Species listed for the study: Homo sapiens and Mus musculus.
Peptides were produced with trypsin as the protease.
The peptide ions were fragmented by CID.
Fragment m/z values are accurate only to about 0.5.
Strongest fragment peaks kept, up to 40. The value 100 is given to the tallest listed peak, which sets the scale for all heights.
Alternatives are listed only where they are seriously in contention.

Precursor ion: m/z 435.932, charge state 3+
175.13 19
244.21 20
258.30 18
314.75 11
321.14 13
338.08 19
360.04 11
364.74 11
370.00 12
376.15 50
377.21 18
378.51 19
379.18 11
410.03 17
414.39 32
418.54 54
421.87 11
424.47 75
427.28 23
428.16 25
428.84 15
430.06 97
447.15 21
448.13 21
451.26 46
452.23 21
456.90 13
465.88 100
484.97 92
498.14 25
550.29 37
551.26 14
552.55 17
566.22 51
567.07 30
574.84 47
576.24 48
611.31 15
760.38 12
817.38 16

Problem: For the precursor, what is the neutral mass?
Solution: 1304.774 Da, i.e. (m/z − 1.00728) × 3.

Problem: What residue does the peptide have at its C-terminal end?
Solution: R, that is, arginine.

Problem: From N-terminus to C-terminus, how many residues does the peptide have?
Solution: 8 residues.

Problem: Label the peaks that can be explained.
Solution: 175.13 = y1 | 258.30 = b2(2+) | 314.75 = b3(2+) | 321.14 = y2-NH3 | 338.08 = y2 | 379.18 = b4(2+) | 428.16 = b5(2+) | 430.06 = precursor-H2O(3+) | 451.26 = y3 | 484.97 = b6(2+) | 550.29 = y4 | 551.26 = y4 13C | 566.22 = b7(2+) | 611.31 = b3-NH3

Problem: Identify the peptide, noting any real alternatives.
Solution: [+229.1629]-RELQVLYR
How sure: 99%